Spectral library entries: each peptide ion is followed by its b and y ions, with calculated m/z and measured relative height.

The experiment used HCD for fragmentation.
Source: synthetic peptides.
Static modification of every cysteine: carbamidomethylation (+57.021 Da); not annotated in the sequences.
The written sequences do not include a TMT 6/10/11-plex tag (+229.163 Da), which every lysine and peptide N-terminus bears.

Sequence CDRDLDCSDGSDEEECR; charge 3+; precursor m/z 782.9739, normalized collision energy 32
175.119	17	y1
335.150	28	y2
388.682	22	b4++
464.192	11	y3
502.737	100	b6++
505.228	11	b2
593.235	6	y4
683.782	61	b9++
722.277	28	y5
813.322	39	b12++
877.843	17	b13++
921.847	11	y15++
942.365	17	b14++
981.358	39	y8
1006.886	22	b15++
1086.901	6	b16++
1096.385	22	y9
1183.417	6	y10
1343.447	28	y11

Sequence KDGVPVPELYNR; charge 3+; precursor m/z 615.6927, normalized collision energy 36
175.119	19	y1
289.162	4	y2
294.218	4	b1++
351.731	79	b2++
380.242	62	b3++
396.206	20	y6++
429.776	84	b4++
452.225	5	y3
478.302	39	b5++
527.837	55	b6++
565.309	29	y4
576.363	1	b7++
587.428	3	b1
640.884	30	b8++
694.352	11	y5
697.426	8	b9++
702.455	9	b2
759.477	16	b3
778.958	1	b10++
791.405	100	y6
835.980	6	b11++
858.545	30	b4
890.473	8	y7
955.598	2	b5
987.526	75	y8
1054.666	8	b6
1086.594	3	y9
1143.616	23	y10
1258.643	4	y11
1280.761	1	b8

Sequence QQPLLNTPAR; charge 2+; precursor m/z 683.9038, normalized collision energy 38
175.119	47	y1
343.209	22	y3
358.229	100	b1
441.264	3	y8++
444.257	16	y4
486.287	95	b2
558.299	10	y5
583.340	6	b3
671.383	10	y6
696.424	38	b4
784.468	6	y7
809.508	25	b5
881.520	86	y8
923.551	26	b6
1009.579	36	y9
1024.599	13	b7
1192.689	8	b9

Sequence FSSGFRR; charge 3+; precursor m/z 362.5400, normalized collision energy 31
175.119	100	y1
239.648	6	y3++
268.159	8	y4++
311.675	10	y5++
331.220	5	y2
355.191	24	y6++
377.239	60	b1
456.250	18	b6++
464.271	57	b2
535.310	15	y4
551.303	11	b3
608.324	29	b4
622.342	6	y5
709.374	15	y6
755.393	10	b5

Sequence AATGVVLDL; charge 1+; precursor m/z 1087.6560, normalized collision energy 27
301.207	15	b1
372.244	24	b2
473.292	24	b3
530.314	21	b4
629.382	89	b5
716.419	2	y7
728.450	100	b6
787.456	3	y8
841.534	64	b7
956.561	84	b8

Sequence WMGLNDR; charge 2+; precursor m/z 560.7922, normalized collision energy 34
175.119	100	y1
290.146	4	y2
404.189	3	y3
416.250	31	b1
517.273	3	y4
547.290	21	b2
574.294	16	y5
604.311	32	b3
705.335	28	y6
717.396	26	b4
831.438	14	b5
946.465	53	b6

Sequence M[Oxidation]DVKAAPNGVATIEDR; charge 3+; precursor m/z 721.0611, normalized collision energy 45
175.119	100	y1
290.146	47	y2
377.206	2	b1
402.217	2	y7++
419.188	7	y3
474.783	3	b4++
492.233	4	b2
510.302	4	b5++
532.273	8	y4
545.820	6	b6++
591.301	2	b3
633.320	8	y5
651.368	1	b8++
679.879	4	b9++
704.357	13	y6
785.941	2	y13++
803.426	5	y7
835.475	5	y14++
860.447	62	y8
892.989	3	y15++
936.519	1	b14++
974.490	5	y9
1071.543	23	y10
1142.580	9	y11
1213.617	10	y12

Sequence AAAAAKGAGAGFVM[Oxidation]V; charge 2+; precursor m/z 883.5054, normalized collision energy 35
265.122	14	y2
301.207	22	b1
364.190	4	y3
372.244	20	b2
443.282	19	b3
500.321	8	b7++
514.319	17	b4
535.840	14	b8++
564.351	17	b9++
585.356	12	b5
599.869	26	b10++
628.380	68	b11++
701.914	100	b12++
751.448	59	b13++
824.966	6	b14++
942.614	7	b6
999.635	4	b7
1070.672	4	b8
1127.694	4	b9
1198.731	3	b10
1255.752	4	b11
1402.821	4	b12
1501.889	1	b13

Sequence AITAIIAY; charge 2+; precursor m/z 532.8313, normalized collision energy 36
182.081	21	y1
253.118	10	y2
301.207	4	b1
414.291	6	b2
515.339	14	b3
586.376	91	b4
699.460	100	b5
812.544	13	b6
883.581	2	b7

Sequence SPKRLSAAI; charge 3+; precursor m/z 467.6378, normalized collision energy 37
132.102	100	y1
203.139	71	y2
274.176	3	y3
317.202	74	b1
386.260	87	b3++
464.311	13	b4++
542.856	100	y8++
564.369	16	b6++
599.887	37	b7++
635.406	29	b8++

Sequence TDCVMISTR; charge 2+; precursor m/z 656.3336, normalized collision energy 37
175.119	91	y1
276.167	9	y2
304.165	9	y5++
331.218	16	b1
363.199	14	y3
446.245	55	b2
476.283	9	y4
606.275	51	b3
607.323	15	y5
705.344	93	b4
836.384	100	b5
866.422	78	y7
949.468	24	b6
981.449	26	y8
1036.500	13	b7